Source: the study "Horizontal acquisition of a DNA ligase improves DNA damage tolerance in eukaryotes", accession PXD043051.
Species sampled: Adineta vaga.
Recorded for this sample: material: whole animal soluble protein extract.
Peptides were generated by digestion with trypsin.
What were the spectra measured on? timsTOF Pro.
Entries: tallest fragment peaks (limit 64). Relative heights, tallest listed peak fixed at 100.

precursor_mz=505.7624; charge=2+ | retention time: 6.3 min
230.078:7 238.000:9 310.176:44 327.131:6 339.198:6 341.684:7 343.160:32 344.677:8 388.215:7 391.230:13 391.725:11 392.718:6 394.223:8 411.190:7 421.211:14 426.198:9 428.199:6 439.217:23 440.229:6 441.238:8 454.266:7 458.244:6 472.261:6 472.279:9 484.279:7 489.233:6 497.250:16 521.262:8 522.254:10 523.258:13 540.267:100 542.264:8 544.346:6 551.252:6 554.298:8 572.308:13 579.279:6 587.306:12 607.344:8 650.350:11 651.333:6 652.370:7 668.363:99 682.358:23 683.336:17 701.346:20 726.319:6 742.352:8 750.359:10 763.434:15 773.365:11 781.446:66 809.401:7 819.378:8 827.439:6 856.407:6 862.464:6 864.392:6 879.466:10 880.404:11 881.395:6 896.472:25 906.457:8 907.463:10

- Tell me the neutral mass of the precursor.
  It comes to 1009.510 Da, via (m/z − 1.00728) × 2.

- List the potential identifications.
  NDLKTEYK
Chance of being right: 99%

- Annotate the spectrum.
  b2 (230.078), y2 (310.176), b3 (343.160), y6++ (391.230), y3-H2O (421.211), y3 (439.217), y7-NH3++ (440.229), int LKTE (472.279), prec-NH3++ (497.250), y4-H2O (522.254), y4 (540.267), b5-H2O (554.298), b5 (572.308), y5-H2O (650.350), y5-NH3 (651.333), y5 (668.363), b6-H2O (683.336), b6 (701.346), y6-H2O (763.434), y6 (781.446), y7 (896.472)

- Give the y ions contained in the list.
  y2, y3, y4, y5, y6 and y7.